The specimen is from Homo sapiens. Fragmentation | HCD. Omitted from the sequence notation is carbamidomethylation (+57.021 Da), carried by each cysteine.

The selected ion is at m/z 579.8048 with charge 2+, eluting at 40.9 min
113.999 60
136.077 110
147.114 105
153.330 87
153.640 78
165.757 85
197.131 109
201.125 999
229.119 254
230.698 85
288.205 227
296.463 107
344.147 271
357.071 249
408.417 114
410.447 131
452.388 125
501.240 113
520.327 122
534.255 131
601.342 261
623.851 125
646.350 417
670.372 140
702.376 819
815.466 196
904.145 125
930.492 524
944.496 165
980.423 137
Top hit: LDDITKYYK [75%]; else DLDITSPELR [15%]; else another sequence or form [10%]
Precursor neutral mass: 1157.595 Da
Marked peaks under the best match: immonium Y = 136.08 | y1 = 147.11 | a2 = 201.13 | b2 = 229.12 | b3 = 344.15 | y4 = 601.34 | y5 = 702.38 | y6 = 815.47 | y7 = 930.49